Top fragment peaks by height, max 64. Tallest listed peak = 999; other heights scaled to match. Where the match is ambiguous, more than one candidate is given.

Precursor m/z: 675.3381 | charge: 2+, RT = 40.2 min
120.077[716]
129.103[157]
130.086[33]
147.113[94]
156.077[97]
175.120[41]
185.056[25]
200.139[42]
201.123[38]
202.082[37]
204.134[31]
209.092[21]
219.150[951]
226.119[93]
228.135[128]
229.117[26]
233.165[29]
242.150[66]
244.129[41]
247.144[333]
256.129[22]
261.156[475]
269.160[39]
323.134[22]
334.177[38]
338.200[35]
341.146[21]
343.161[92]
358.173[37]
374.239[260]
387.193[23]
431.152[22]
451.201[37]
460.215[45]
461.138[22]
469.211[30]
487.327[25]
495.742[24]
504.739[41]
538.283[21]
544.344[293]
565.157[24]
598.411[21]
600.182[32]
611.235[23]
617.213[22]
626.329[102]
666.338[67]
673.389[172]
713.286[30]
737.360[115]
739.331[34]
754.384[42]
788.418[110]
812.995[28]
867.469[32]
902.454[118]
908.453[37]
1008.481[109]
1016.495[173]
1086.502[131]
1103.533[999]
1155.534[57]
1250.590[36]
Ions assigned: y_1 147.113 | y_2 261.156 | y_3 374.239 | y_4 487.327 | y_5 544.344 | y_6 673.389 | y_7 788.418 | y_8 902.454 | y_9 1016.495 | y_10 1103.533 | y_11 1250.590 | b_2 247.144 | b_3 334.177 | y_1-H2O 129.103 | y_1-NH3 130.086 | y_2-NH3 244.129 | y_10-NH3 1086.502 | a_2 219.150 | p-H2O^2 666.338 | int IN-CO 200.139 | int SN 202.082 | int IN 228.135 | int SNND 431.152
Best match: VFSNNDEGLINK - 99%
Monoisotopic mass: 1348.6623 Da
Intensity explained: 66%
From protein: F-box/LRR-repeat protein 2 (FBXL2, Q9UKC9)
Residues: 2-13
Species: Homo sapiens

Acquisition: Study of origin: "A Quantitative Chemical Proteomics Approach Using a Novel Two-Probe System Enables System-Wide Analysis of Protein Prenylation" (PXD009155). The study covers Homo sapiens and Mus musculus. Cleaved with trypsin. Run on Q Exactive.